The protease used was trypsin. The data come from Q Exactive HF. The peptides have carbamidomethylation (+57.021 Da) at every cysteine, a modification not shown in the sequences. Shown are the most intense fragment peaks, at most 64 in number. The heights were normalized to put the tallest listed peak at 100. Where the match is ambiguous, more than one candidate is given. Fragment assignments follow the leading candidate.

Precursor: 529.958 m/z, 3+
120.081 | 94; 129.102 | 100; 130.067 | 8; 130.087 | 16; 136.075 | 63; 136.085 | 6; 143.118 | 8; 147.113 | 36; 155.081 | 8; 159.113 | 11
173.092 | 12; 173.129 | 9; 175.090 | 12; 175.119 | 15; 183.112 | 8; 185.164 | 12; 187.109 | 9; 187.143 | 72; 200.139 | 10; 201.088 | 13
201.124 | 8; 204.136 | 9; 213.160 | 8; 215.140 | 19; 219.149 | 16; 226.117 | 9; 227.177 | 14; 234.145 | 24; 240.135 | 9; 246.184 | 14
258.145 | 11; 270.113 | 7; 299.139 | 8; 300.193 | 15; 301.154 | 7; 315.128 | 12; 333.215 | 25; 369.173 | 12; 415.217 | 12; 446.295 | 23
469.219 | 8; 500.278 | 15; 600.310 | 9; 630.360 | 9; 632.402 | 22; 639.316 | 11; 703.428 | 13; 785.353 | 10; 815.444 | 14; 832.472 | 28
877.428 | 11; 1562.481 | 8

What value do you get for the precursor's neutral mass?
1586.852 Da, the result of (m/z minus 1.00728) times 3.

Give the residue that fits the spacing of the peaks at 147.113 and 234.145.
Observed 87.032, residue mass 87.032, matched to serine (S).

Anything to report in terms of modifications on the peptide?
No, nothing to report.

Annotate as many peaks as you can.
| m/z | ion |
|---|---|
| 147.113 | y1 +K |
| 234.145 | y2 +S |
| 446.295 | y4 +VL |
| 632.402 | y6 +SV |
| 703.428 | y7 +A |
| 832.472 | y8 +E |
| 215.140 | b2 +TI |
| 415.217 | b4 +AE |
| 600.310 | b6 +NA |
| 129.102 | y1-H2O |
| 130.087 | y1-NH3 |
| 815.444 | y8-NH3 |
| 639.316 | b7-H2O |
| 187.143 | a2 |
| 240.135 | int(ASV-H2O) |
| 258.145 | int(ASV) |
| 300.193 | int(VLS) |
| 315.128 | int(AEN) |

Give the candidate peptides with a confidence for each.
1. TIAENAGVEASVVLSK, 0.98

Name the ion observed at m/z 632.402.
At m/z 632.402: y6, corresponding to the last 6 residues (SVVLSK), charge 1+.